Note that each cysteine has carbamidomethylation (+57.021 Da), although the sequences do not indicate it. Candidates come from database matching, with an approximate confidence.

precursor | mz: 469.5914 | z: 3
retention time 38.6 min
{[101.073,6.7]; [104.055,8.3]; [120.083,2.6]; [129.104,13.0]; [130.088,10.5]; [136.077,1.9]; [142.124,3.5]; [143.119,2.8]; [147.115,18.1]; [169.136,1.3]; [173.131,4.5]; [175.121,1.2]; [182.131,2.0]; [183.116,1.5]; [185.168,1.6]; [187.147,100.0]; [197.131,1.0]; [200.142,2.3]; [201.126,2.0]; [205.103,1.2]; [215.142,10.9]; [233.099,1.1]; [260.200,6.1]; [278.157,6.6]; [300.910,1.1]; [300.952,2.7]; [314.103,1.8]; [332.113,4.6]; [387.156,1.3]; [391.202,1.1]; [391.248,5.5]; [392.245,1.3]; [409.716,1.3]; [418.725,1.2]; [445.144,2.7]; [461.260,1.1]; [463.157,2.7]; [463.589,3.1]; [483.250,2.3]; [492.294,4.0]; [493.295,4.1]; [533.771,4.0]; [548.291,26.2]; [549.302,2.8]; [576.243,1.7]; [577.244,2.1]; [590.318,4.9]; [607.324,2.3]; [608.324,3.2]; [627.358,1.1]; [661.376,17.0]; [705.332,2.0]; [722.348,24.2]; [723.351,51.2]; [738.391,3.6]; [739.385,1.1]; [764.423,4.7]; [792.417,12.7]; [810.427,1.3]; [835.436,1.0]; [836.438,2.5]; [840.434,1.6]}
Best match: QVITFATDEARR
Estimated confidence: 90%
Alternatives: -
Mods: none
Precursor error: +14.9 ppm
Explained intensity: 7%
Cleavages seen: 5 of 11
Neutral mass: 1405.752 Da
Identified fragments: {"101.073": "a(1)", "120.083": "imm. F", "175.121": "y(1)", "200.142": "a(2)", "409.716": "y(7)++", "463.589": "p-H2O+++", "483.250": "y(8)++", "533.771": "y(9)++", "590.318": "y(10)++"}

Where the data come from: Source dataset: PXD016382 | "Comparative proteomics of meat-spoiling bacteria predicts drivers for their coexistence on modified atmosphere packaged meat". Experimental condition: material: bacterial cells; medium: meat simulation medium; time: exponential growth phase. The peptides come from proteins digested with trypsin. Data were collected with HCD fragmentation on Q Exactive HF-X.